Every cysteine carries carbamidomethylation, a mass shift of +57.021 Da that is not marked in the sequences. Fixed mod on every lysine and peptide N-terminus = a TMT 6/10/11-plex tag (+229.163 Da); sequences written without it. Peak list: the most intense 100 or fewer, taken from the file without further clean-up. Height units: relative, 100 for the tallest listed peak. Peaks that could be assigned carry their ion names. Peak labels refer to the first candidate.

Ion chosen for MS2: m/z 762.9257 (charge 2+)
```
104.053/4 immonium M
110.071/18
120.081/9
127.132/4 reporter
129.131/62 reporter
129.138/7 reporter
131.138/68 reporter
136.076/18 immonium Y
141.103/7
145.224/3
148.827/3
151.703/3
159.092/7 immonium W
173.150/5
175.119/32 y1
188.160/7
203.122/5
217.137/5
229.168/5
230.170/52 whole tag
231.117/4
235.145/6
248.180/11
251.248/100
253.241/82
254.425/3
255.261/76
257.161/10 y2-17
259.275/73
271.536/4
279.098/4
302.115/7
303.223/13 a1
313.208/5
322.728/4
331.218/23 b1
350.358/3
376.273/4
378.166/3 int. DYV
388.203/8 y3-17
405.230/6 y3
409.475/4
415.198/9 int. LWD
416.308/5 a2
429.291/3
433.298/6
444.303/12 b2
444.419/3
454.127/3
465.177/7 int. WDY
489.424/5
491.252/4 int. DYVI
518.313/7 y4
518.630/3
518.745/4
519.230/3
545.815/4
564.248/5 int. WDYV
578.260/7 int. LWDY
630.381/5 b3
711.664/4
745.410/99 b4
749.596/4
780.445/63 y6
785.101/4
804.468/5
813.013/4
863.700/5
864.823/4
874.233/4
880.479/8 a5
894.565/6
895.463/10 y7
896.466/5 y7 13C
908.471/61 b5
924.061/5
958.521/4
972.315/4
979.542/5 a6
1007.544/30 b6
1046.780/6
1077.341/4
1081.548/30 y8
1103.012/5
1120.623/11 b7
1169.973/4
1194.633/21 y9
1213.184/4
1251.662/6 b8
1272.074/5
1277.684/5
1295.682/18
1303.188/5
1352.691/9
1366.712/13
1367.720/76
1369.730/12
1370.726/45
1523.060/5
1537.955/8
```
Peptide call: TLWDYVIMVR
Posterior probability: 0.99
Chemical formula: C69[13C]4H114N15[15N]O17S | Monoisotopic mass: 1523.8373 Da | Explained intensity: 49% | Bonds covered: 9 of 9 | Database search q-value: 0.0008 | Protein match: Dynein heavy chain, axonemal (MGAL_10B063050, A0A8B6DPS1) | Protein positions: 1281-1290 | Precursor neutral mass: 1523.837 Da

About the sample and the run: Source organism: Mytilus galloprovincialis. The sample: run type: fraction series; material: gills; mixed conditions: control, solvent control (acetone) and TDCPP 10 µg/L at 7 and 28 days; extract: high pH reversed-phase peptide fraction; fraction: fraction 8. Proteolysis was carried out with trypsin. Spectrometer: LTQ Orbitrap Elite.